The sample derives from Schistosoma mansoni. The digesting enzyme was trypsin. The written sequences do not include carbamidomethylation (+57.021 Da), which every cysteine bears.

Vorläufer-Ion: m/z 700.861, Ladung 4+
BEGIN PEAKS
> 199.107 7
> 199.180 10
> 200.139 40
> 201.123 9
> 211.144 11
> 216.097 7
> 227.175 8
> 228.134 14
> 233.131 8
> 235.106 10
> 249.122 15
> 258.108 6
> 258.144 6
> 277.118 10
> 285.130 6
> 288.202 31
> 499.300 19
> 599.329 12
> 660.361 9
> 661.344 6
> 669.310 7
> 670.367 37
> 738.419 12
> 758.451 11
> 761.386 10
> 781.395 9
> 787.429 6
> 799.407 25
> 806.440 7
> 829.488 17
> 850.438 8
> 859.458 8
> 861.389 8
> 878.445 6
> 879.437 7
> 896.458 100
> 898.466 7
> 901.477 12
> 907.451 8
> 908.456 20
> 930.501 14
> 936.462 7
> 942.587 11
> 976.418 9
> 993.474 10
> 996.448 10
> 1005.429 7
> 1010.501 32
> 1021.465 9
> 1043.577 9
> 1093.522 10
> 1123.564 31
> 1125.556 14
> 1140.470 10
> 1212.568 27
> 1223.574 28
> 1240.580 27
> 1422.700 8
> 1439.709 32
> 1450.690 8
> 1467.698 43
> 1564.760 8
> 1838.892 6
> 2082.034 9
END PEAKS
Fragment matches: 288.202 y2 +IR, 599.329 y5 +SSH, 670.367 y6 +A, 896.458 y8 +PE, 1010.501 y9 +N, 228.134 b2 +NI, 799.407 b7, 936.462 b8 +H, 1223.574 b11 +TEG, 1467.698 b13 +PF, 1564.760 b14 +P, 878.445 y8-H2O, 879.437 y8-NH3, 993.474 y9-NH3, 781.395 b7-H2O, 1450.690 b13-NH3, 200.139 a2, 1439.709 a13, 199.180 int(II-CO), 201.123 int(IS), 211.144 int(PI), 227.175 int(II), 235.106 int(AY)
Call: NISAYHIHTEGPFPIINPEASSHIR
Confidence in the match: 0.99
Mods: none
Molecular formula: C126H190N36O37
Calculated monoisotopic mass: 2799.4093 Da
Intensity explained: 52%
Bonds covered: 11 of 24
Protein: Acetyl-CoA hydrolase (G4V5J1)
Species: Schistosoma mansoni
Measured neutral mass: 2799.415 Da